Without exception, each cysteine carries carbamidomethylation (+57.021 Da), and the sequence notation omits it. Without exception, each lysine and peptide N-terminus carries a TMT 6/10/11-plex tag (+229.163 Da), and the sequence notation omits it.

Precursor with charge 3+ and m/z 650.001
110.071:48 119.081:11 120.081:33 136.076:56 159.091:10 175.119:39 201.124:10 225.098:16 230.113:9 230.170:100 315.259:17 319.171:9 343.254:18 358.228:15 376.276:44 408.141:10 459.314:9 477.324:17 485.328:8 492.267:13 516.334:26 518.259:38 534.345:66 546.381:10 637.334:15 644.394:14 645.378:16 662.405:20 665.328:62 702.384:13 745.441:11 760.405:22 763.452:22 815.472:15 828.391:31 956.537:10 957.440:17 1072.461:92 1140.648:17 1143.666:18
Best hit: QCFYEDITQGTK, 0.99
Modified residues: only the fixed ones; Formula: C80[13C]8H136N18[15N]2O27S; Theoretical neutral mass: 1946.9814 Da; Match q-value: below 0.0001; Observed mass: 1946.981 Da
Assigned peaks:
110.071 48 ?
119.081 11 ?
120.081 33 imm. F
136.076 56 imm. Y
159.091 10 ?
175.119 39 ?
201.124 10 ?
225.098 16 ?
230.113 9 internal-TQ
230.170 100 tag ion
315.259 17 ?
319.171 9 ?
343.254 18 ?
358.228 15 b(1)
376.276 44 y(1)
408.141 10 internal-YED
459.314 9 y(2)-H2O
477.324 17 y(2)
485.328 8 ?
492.267 13 ?
516.334 26 y(3)-H2O
518.259 38 b(2)
534.345 66 y(3)
546.381 10 ?
637.334 15 a(3)
644.394 14 y(4)-H2O
645.378 16 y(4)-NH3
662.405 20 y(4)
665.328 62 b(3)
702.384 13 ?
745.441 11 y(5)-H2O
760.405 22 ?
763.452 22 y(5)
815.472 15 ?
828.391 31 b(4)
956.537 10 ?
957.440 17 b(5)
1072.461 92 b(6)
1140.648 17 ?
1143.666 18 ?

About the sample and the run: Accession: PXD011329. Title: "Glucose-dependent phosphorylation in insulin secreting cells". The material is from Rattus norvegicus. Experimental condition: strain: INS-1E; material: cell lysate; medium: Krebs-Ringer bicarbonate HEPES buffer; multiplexed conditions: high glucose 16.7 mM and low glucose 2.5 mM at 5, 30 and 60 min. Digested with trypsin. MS used: LTQ Orbitrap Elite.